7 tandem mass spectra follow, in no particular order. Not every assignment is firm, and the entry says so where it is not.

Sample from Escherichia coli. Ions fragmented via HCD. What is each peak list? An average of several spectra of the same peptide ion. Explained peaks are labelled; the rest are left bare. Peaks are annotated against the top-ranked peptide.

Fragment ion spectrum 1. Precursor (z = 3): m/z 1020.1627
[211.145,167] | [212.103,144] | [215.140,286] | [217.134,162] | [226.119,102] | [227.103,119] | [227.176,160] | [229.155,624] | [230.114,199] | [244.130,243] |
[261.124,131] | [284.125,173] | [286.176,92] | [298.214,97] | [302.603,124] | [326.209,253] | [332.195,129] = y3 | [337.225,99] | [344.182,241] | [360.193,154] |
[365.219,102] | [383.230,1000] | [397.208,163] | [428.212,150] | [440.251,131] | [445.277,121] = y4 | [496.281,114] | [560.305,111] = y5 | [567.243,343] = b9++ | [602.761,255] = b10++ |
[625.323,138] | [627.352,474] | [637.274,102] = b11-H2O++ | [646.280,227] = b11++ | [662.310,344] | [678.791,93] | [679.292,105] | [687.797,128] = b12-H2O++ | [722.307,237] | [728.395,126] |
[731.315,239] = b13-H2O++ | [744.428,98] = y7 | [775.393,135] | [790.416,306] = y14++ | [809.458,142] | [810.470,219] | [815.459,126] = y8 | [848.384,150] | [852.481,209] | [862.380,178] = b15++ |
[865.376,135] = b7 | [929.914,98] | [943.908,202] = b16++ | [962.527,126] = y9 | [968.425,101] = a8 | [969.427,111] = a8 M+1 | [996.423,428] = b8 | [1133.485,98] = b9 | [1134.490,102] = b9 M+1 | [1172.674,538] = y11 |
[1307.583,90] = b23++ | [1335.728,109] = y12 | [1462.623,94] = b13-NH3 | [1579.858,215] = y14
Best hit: RMNNAFMMHASTSPFYPLFAALDINAK
Est. probability: 99%
Other possibilities: none

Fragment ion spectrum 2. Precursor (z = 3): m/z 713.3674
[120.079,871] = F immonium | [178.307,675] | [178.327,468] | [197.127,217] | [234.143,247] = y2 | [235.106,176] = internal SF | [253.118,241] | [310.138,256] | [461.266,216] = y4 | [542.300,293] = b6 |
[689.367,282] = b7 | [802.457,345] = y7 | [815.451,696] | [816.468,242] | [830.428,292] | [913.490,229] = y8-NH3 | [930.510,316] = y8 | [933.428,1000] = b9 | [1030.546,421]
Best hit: RIGGASFEDFQQDLLNLSK
Est. probability: 90%
Other possibilities: none

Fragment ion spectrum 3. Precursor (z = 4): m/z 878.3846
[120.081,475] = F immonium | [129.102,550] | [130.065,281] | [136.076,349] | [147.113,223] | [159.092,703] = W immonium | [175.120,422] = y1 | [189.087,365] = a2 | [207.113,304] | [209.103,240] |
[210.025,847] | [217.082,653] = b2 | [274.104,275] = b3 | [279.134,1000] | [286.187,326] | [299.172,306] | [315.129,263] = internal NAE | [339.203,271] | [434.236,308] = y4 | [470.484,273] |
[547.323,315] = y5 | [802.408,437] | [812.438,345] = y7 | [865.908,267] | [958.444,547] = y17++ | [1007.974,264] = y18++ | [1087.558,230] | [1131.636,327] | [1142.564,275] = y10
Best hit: SEGEWSFNAEETEVADSEENKNTDQHLATSR
Est. probability: 90%
Other possibilities: none

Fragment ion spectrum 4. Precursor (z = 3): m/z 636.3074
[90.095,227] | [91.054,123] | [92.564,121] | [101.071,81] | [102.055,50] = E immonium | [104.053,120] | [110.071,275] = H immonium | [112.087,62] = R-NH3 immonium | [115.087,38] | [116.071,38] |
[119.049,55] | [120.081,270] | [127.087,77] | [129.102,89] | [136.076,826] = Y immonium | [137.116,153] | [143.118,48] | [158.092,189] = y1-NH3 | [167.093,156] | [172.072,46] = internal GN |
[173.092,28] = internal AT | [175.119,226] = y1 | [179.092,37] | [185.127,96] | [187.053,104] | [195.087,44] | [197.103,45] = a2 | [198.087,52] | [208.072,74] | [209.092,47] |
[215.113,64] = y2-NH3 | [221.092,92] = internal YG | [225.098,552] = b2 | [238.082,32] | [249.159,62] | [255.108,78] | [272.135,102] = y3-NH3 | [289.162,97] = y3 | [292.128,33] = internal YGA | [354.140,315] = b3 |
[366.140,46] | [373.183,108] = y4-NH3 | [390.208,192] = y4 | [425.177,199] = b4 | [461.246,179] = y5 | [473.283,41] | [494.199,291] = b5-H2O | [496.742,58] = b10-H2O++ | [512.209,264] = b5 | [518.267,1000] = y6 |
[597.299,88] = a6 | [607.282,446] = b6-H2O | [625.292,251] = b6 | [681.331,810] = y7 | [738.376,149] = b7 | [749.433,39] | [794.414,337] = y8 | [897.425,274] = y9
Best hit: SHEASIIGNTCLYGATGGR
Est. probability: 99%
Other possibilities: none

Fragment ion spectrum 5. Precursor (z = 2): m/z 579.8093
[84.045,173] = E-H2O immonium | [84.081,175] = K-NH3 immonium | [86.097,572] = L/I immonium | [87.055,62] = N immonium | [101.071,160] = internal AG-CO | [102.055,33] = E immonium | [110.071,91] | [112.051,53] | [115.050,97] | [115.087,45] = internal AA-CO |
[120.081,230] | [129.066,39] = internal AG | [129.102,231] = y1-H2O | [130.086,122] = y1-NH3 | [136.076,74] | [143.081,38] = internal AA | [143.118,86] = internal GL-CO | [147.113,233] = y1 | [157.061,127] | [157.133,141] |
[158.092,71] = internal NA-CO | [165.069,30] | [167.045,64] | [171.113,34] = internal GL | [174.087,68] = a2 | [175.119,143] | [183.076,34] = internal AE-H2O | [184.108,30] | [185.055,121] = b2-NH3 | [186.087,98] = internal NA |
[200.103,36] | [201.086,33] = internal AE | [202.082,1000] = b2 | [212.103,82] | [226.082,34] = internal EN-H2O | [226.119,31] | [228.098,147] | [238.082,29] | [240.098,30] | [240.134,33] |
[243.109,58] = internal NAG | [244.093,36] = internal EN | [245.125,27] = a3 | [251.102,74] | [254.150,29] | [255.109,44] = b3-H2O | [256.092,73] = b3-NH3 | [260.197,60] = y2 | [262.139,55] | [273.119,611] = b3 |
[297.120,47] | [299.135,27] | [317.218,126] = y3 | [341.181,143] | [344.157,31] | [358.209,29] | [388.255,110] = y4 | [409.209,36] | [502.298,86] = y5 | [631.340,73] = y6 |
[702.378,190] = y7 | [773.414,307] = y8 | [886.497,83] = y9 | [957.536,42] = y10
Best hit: SNALAAENAGLK
Est. probability: 99%
Other possibilities: none

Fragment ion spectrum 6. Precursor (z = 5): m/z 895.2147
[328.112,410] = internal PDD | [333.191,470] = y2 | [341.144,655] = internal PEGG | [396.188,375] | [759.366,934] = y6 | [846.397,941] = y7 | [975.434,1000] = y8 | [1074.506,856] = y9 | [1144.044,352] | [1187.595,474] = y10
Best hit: RGEESILIGHAGHPEVEGTMGQYSN(deam)PEGGMYLVESPDDVWK
Est. probability: 60%
Other possibilities: none

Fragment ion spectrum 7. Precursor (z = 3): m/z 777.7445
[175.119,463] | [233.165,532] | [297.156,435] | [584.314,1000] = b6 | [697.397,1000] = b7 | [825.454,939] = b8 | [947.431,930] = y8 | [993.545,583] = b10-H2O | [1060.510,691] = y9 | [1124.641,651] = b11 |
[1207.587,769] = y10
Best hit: RLADAGIQVSLFIDADEEQIK
Est. probability: 90%
Other possibilities: none